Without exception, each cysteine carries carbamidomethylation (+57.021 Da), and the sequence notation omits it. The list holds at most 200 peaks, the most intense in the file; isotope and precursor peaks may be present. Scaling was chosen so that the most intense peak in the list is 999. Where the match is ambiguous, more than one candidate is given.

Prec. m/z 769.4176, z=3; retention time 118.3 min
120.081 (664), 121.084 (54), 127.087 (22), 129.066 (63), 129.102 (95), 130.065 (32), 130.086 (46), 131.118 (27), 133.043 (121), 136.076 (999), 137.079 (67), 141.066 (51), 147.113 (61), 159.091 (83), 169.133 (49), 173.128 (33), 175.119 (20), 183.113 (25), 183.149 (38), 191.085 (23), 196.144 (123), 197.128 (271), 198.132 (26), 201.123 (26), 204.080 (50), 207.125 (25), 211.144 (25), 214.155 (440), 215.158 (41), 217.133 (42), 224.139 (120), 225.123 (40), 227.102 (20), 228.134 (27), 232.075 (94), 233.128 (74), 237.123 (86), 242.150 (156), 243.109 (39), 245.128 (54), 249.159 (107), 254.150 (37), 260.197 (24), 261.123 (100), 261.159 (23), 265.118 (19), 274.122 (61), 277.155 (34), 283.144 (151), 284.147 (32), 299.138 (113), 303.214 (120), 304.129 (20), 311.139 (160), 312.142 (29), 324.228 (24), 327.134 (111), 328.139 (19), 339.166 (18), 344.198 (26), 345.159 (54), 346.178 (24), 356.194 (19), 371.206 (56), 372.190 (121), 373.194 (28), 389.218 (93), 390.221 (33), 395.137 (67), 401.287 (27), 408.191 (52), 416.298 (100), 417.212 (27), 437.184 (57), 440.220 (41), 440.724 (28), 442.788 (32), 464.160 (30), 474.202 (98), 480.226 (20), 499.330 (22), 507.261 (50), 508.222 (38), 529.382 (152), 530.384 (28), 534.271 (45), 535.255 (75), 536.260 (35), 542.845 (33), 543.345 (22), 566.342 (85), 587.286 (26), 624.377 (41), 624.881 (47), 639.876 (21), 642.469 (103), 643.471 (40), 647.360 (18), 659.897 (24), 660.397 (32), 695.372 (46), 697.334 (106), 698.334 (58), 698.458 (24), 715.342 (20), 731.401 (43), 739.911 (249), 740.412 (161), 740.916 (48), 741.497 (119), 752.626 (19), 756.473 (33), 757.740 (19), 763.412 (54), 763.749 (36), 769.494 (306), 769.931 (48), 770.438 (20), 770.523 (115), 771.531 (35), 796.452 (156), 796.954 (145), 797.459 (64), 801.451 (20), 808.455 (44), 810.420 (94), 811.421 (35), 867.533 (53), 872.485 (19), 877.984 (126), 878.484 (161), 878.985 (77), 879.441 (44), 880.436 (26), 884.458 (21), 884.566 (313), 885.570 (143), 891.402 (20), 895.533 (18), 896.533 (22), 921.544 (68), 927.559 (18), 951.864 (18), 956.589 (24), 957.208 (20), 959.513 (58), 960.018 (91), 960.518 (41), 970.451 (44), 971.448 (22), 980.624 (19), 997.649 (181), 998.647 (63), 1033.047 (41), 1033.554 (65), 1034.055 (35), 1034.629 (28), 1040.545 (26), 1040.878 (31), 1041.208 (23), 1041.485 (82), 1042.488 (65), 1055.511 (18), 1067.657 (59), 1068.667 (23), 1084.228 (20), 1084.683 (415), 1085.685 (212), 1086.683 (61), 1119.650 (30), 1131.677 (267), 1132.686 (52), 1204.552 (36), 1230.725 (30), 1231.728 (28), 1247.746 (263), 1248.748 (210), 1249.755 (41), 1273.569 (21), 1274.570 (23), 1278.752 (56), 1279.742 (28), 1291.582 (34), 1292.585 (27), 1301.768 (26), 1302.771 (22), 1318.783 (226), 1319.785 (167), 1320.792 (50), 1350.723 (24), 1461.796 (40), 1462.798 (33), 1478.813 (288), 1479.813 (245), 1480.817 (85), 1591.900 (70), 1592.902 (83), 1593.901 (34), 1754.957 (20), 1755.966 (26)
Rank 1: QLFYYICAYSLNQLLLRK
Estimated confidence: 99%
Not ruled out: none found
Modifications: only the fixed ones
Molecular formula: C109H168N26O27S
Calculated mass: 2305.2293 Da
Share of listed intensity explained: 76%
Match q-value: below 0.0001
Neutral mass: 2305.231 Da
Ions assigned: 147.113 = y(1) | 303.214 = y(2) | 416.298 = y(3) | 529.382 = y(4) | 642.469 = y(5) | 884.566 = y(7) | 442.788 = y(7)++ | 997.649 = y(8) | 499.330 = y(8)++ | 1084.683 = y(9) | 542.845 = y(9)++ | 1247.746 = y(10) | 624.377 = y(10)++ | 1318.783 = y(11) | 659.897 = y(11)++ | 1478.813 = y(12) | 739.911 = y(12)++ | 1591.900 = y(13) | 796.452 = y(13)++ | 1754.957 = y(14) | 877.984 = y(14)++ | 959.513 = y(15)++ | 1033.047 = y(16)++ | 242.150 = b(2) | 389.218 = b(3) | 715.342 = b(5) | 129.102 = y(1)-H2O | 130.086 = y(1)-NH3 | 867.533 = y(7)-NH3 | 980.624 = y(8)-NH3 | 1067.657 = y(9)-NH3 | 1230.725 = y(10)-NH3 | 1301.768 = y(11)-NH3 | 1461.796 = y(12)-NH3 | 731.401 = y(12)-NH3++ | 224.139 = b(2)-H2O | 225.123 = b(2)-NH3 | 371.206 = b(3)-H2O | 372.190 = b(3)-NH3 | 534.271 = b(4)-H2O | 535.255 = b(4)-NH3 | 697.334 = b(5)-H2O | 810.420 = b(6)-H2O | 970.451 = b(7)-H2O | 1041.485 = b(8)-H2O | 1204.552 = b(9)-H2O | 1291.582 = b(10)-H2O | 214.155 = a(2) | 763.412 = prec-H2O+++ | 173.128 = int. SL-CO | 183.113 = int. SL-H2O | 201.123 = int. SL | 204.080 = int. CA-CO | 228.134 = int. LN | 232.075 = int. CA | 243.109 = int. NQ | 249.159 = int. YI-CO | 261.159 = int. LF | 274.122 = int. IC | 277.155 = int. YI | 283.144 = int. FY-CO | 299.138 = int. YY-CO | 311.139 = int. FY | 327.134 = int. YY | 345.159 = int. ICA | 356.194 = int. LNQ | 395.137 = int. CAY | 437.184 = int. YIC | 440.220 = int. YYI | 474.202 = int. FYY | 508.222 = int. YICA | 587.286 = int. LFYY | 120.081 = F immonium | 133.043 = C(cam) immonium | 136.076 = Y immonium | 121.084 = F immonium isotope | 137.079 = Y immonium isotope | 215.158 = a(2) isotope | 284.147 = int. FY-CO isotope | 312.142 = int. FY isotope | 328.139 = int. YY isotope | 373.194 = b(3)-NH3 isotope | 390.221 = b(3) isotope | 530.384 = y(4) isotope | 536.260 = b(4)-NH3 isotope | 543.345 = y(9)++ isotope | 624.881 = y(10)++ isotope | 643.471 = y(5) isotope | 660.397 = y(11)++ isotope | 698.334 = b(5)-H2O isotope | 740.412 = y(12)++ isotope | 740.916 = y(12)++ 2nd isotope | 763.749 = prec-H2O+++ isotope | 796.954 = y(13)++ isotope | 797.459 = y(13)++ 2nd isotope | 811.421 = b(6)-H2O isotope | 878.484 = y(14)++ isotope | 878.985 = y(14)++ 2nd isotope | 885.570 = y(7) isotope | 960.018 = y(15)++ isotope | 960.518 = y(15)++ 2nd isotope | 971.448 = b(7)-H2O isotope | 998.647 = y(8) isotope | 1033.554 = y(16)++ isotope | 1034.055 = y(16)++ 2nd isotope | 1042.488 = b(8)-H2O isotope | 1068.667 = y(9)-NH3 isotope | 1085.685 = y(9) isotope | 1086.683 = y(9) 2nd isotope | 1231.728 = y(10)-NH3 isotope | 1248.748 = y(10) isotope | 1249.755 = y(10) 2nd isotope | 1292.585 = b(10)-H2O isotope | 1302.771 = y(11)-NH3 isotope | 1319.785 = y(11) isotope | 1320.792 = y(11) 2nd isotope | 1462.798 = y(12)-NH3 isotope | 1479.813 = y(12) isotope | 1480.817 = y(12) 2nd isotope | 1592.902 = y(13) isotope | 1593.901 = y(13) 2nd isotope | 1755.966 = y(14) isotope

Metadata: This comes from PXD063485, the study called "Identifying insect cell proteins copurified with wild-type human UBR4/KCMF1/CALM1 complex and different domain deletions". The analysed material came from Trichoplusia ni. Sample details: strain: High Five cells; material: purified recombinant human UBR4/KCMF1/CALM1 complex with copurified insect proteins; extract: HisTrap affinity and size-exclusion purification. Cleavage enzyme: trypsin. The instrument was Orbitrap Exploris 480, and the fragmentation method was HCD.